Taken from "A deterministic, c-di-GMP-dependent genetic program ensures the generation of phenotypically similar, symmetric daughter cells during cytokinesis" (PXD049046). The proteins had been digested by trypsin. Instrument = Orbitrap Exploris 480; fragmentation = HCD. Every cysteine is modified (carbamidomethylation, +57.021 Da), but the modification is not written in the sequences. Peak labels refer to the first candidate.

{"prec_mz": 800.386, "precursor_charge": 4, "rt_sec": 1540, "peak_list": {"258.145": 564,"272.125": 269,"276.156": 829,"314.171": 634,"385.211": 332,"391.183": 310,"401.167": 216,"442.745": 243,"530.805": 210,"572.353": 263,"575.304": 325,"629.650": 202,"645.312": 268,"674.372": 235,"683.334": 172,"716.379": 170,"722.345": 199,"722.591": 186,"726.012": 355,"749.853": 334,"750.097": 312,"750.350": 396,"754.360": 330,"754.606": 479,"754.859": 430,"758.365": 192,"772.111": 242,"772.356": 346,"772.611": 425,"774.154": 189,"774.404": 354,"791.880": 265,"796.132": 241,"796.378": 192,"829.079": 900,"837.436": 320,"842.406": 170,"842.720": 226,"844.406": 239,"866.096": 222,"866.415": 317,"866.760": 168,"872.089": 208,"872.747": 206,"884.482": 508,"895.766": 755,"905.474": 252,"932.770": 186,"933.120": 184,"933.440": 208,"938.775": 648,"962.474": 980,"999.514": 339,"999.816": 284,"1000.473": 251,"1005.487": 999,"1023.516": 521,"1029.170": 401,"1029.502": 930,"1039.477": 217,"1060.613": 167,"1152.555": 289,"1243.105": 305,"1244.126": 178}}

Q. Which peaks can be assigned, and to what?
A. 276.156 [y2+ +EK]; 391.183 [y3+ +D]; 575.304 [y5+ +AI]; 674.372 [y6+ +V]; 837.436 [y7+ +Y]; 1023.516 [y8+ +W]; 1152.555 [y9+ +E]; 645.312 [y10++ +H]; 844.406 [y15++]; 629.650 [y17+++ +AK]; 758.365 [y20+++ +KEE]; 1243.105 [y22++ +PD]; 829.079 [y22+++]; 872.089 [y23+++ +E]; 895.766 [y24+++ +A]; 938.775 [y25+++ +E]; 962.474 [y26+++ +A]; 1005.487 [y27+++ +E]; 754.360 [y27++++]; 1029.170 [y28+++ +A]; 772.111 [y28++++]; 314.171 [b3+ +LAE]; 385.211 [b4+ +A]; 791.880 [b15++]; 726.012 [b21+++]; 842.406 [b23+++ +WY]; 258.145 [y2-H2O+]; 796.132 [precursor-NH3++++]; 272.125 [internal-AEA]; 401.167 [internal-AEAE]; 754.606 [y27++++ 13C]; 754.859 [y27++++ 13C2]; 772.356 [y28++++ 13C]; 772.611 [y28++++ 13C2]; 796.378 [precursor-NH3++++ 13C]; 1029.502 [y28+++ 13C]

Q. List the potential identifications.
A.
1. LAEAEAEPDKEEAKANAAAHEWYVAIDEK, 99%